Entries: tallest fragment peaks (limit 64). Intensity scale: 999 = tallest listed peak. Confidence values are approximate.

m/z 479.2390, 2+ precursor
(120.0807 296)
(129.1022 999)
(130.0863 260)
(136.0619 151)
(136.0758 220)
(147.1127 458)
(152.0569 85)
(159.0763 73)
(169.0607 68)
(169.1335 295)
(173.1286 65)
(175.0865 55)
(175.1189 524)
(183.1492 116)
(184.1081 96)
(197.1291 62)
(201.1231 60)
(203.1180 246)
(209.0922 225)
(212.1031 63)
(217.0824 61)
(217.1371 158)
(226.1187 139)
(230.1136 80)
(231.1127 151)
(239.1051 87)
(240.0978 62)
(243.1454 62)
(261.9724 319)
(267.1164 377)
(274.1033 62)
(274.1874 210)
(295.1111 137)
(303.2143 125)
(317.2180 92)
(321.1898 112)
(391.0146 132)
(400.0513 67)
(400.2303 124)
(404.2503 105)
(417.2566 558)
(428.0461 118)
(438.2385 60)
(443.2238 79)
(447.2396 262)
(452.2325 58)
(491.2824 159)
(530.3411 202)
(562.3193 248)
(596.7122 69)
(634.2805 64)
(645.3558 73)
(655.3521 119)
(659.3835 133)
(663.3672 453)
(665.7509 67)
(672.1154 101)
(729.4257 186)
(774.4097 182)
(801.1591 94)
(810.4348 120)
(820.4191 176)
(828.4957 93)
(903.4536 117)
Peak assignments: y1 = 147.1127; y3 = 317.2180; y4 = 404.2503; y5 = 491.2824; y6 = 562.3193; y7 = 663.3672; y8 = 810.4348; b2 = 295.1111; y1-H2O = 129.1022; y1-NH3 = 130.0863; y7-H2O = 645.3558; b2-CH4SO = 231.1127; b7-CH4SO = 634.2805; a2 = 267.1164; precursor-CH4SO²⁺ = 447.2396; imm. F = 120.0807
Likeliest peptide: M[+15.9949]FTASSGIK (0.99)
Modifications: oxidation on M1
Formula: C41H68N10O14S
Calculated mass: 956.4637 Da
Matched intensity: 39%
Backbone bonds with an ion: 7 of 8
Source protein: Serine/threonine-protein kinase TBK1 (TBK1, Q9UHD2)
Position in protein: 662-670

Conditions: The sample derives from Homo sapiens. Conditions of this sample: strain: MOLM-14; material: cells; genotype: NRAS G12C; extract: multiplexed kinase inhibitor bead enrichment. Digestion enzyme: trypsin. Fragmentation was carried out by HCD, with Q Exactive HF as the instrument.